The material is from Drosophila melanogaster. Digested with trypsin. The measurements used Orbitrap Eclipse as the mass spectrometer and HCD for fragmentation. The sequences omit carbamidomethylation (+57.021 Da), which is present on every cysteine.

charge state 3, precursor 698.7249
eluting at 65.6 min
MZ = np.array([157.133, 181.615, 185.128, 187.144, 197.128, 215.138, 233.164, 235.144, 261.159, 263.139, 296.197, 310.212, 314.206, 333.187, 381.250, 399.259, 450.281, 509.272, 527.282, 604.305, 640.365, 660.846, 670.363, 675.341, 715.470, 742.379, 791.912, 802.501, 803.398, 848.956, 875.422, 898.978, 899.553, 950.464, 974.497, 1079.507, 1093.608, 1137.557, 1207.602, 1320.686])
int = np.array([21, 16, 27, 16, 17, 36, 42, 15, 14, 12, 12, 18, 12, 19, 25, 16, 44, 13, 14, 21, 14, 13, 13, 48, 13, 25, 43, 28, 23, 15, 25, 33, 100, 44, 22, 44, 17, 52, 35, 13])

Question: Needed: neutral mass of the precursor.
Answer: Result 2093.153 Da; calc: (m/z − 1.00728) × 3.

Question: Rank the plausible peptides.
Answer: LAITLVYLKEFQGAVDSAR, 99%

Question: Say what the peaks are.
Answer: y7+ 675.34, y10+ 1079.51, y9+ 950.46, y14++ 791.91, int(IT) 215.14, y11+ 1207.60, y16++ 898.98, b2+ 185.13, y13++ 742.38, b4-H2O+ 381.25, y8+ 803.40, y11++ 604.31, a2+ 157.13, y3+ 333.19, int(IT-H2O) 197.13, int(IT-CO) 187.14, b4+ 399.26, int(VY-CO) 235.14, y12++ 660.85, y12+ 1320.69, int(TLV-H2O) 296.20, int(TLV) 314.21, int(VY) 263.14

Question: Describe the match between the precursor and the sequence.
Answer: Compared with the calculated m/z (698.7246), the error amounts to +0.4 ppm.

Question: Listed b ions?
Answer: b2 and b4.